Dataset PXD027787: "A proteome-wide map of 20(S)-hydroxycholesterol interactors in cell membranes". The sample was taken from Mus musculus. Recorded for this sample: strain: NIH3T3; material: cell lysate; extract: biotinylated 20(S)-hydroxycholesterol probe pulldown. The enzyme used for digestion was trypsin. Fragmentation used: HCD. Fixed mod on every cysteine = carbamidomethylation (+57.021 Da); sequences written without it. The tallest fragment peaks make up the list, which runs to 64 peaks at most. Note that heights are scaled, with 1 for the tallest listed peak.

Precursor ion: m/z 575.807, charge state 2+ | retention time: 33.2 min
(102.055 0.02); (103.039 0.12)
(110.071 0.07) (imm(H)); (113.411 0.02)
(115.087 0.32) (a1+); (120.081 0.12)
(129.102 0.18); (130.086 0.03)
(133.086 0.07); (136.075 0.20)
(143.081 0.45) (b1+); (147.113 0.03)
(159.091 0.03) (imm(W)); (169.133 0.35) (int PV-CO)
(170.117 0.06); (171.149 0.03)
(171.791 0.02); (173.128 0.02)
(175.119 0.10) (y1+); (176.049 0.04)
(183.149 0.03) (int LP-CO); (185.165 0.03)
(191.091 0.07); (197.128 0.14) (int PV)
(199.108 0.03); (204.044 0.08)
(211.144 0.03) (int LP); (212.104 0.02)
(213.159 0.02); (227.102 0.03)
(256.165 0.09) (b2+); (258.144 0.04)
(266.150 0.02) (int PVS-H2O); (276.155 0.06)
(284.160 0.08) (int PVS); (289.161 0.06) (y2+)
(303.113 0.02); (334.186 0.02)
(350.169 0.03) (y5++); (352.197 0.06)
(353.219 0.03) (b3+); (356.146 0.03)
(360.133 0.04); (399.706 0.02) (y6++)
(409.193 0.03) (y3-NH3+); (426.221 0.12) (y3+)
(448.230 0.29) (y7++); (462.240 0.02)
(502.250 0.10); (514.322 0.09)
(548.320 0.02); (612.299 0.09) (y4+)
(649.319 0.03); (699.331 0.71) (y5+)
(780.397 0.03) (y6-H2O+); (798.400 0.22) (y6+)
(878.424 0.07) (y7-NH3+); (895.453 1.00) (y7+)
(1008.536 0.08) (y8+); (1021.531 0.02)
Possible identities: {"(+43.01)-VLPVSWHNR": 0.90}
Modified residues: carbamylation on the N-terminus
Source protein: Lactadherin (Mfge8, P21956)
Protein positions: 445-453
Organism: Mus musculus